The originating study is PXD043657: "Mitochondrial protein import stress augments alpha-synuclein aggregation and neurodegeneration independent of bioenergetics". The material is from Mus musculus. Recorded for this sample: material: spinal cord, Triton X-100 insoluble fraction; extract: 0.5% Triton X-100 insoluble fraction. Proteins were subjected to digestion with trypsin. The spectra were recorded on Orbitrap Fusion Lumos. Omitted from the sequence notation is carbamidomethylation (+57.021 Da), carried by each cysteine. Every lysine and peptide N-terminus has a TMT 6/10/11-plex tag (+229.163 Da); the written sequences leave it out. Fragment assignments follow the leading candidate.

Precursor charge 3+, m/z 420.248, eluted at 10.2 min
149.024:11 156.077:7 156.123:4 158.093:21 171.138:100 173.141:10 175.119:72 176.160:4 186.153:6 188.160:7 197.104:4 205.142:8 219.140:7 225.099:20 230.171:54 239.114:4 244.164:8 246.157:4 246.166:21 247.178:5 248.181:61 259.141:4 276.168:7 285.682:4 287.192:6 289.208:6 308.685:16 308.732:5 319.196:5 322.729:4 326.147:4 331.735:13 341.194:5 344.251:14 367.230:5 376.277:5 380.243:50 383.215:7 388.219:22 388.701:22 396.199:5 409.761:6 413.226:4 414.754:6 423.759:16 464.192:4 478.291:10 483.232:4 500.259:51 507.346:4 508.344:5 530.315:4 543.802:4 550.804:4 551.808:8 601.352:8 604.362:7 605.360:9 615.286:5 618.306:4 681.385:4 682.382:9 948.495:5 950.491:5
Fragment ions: 158.093 [y1-NH3+], 175.119 [y1+], 230.171 [cleaved tag], 259.141 [y2-NH3+], 276.168 [y2+], 287.192 [b1+], 322.729 [b2++], 326.147 [int. SHT], 380.243 [b3++], 396.199 [y3-NH3+], 413.226 [y3+], 414.754 [b4-H2O++], 423.759 [b4++], 483.232 [y4-NH3+], 500.259 [y4+], 615.286 [y5+]
First choice: GKDSHTR
ID confidence: very high
Mods: only the fixed ones | Molecular formula: C47[13C]8H93N15[15N]2O16 | Matched intensity: 38% | Backbone bonds with an ion: 6 of 6 | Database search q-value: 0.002 | Source protein: Myelin basic protein (Mbp, P04370) | Neutral mass: 1257.722 Da | Cleavage: one end was not made by the enzyme